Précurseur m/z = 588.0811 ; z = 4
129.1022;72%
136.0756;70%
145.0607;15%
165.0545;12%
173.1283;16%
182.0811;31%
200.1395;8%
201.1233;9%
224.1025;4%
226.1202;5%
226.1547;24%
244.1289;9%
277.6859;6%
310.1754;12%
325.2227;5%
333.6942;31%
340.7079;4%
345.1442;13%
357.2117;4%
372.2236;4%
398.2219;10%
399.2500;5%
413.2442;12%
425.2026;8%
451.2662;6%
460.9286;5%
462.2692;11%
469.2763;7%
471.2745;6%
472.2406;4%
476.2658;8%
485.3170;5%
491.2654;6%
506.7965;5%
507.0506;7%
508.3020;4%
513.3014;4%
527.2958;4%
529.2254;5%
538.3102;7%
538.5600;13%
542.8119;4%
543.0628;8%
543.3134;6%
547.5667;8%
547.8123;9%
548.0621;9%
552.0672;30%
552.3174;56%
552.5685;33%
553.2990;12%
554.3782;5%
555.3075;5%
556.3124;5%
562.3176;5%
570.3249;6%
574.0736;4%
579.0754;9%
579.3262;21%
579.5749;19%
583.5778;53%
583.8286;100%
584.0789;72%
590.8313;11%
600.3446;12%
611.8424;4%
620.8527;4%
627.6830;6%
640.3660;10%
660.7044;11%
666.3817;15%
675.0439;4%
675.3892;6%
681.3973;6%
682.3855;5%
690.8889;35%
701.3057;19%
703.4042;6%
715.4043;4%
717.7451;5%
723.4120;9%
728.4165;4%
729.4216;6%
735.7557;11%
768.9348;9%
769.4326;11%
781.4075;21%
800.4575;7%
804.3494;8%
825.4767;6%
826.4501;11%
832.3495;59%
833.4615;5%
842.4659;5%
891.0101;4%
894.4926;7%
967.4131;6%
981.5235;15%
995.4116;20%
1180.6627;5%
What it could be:
* GSPKVTKDGVTVAKSIDLKDKY (confidence 99%)
PTMs: none; Formula: C104H177N27O34; Calculated mass: 2348.2951 Da; Precursor mass error: +0.1 ppm; Matched intensity: 62%; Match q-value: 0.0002; Protein: 60 kDa heat shock protein, mitochondrial (HSPD1, P10809); Organism: Homo sapiens; Measured neutral mass: 2348.295 Da
Annotated peaks: y1 (182.0811); y2 (310.1754); y3 (425.2026); y4 (553.2990); y5 (666.3817); y5^2 (333.6942); y6 (781.4075); y7 (894.4926); y8 (981.5235); y8^2 (491.2654); y9^2 (555.3075); y10 (1180.6627); y10^2 (590.8313); y11^2 (640.3660); y12^2 (690.8889); y12^3 (460.9286); y14^2 (768.9348); y15^2 (826.4501); y17^3 (627.6830); y18^3 (660.7044); y19^3 (703.4042); y20^3 (735.7557); y20^4 (552.0672); b2 (145.0607); b5 (469.2763); b6 (570.3249); b13^2 (620.8527); b15^2 (728.4165); b17^2 (842.4659); b21^3 (723.4120); b3-H2O (224.1025); b5-H2O (451.2662); b6-H2O (552.3174); b7-NH3 (681.3973); b7-H2O^2 (340.7079); b8-H2O^2 (398.2219); b10-H2O^2 (476.2658); b13-H2O^2 (611.8424); b17-H2O^2 (833.4615); precursor-H2O^4 (583.5778); precursor-NH3^4 (583.8286); internal VT-CO (173.1283); internal AK (200.1395); internal VT (201.1233); internal PK (226.1547); internal KD (244.1289); internal PKV (325.2227); internal DLK (357.2117); internal KDK (372.2236); internal DLKD (472.2406); imm(Y) (136.0756); precursor-NH3^4 13C (584.0789); y14^2 13C (769.4326)

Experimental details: organism=Homo sapiens. The study asks whether arginines in the RG-rich regions of the human RNA-binding protein PRRC2B are methylated. HA-tagged PRRC2B was immunoprecipitated from transfected HEK 293T cells, digested with chymotrypsin and analysed by LC-MS/MS to map methylated arginines. Sample conditions: strain: HEK 293T; extract: chymotrypsin digest. The digesting enzyme was chymotrypsin. Instrument and fragmentation method: Q Exactive, HCD.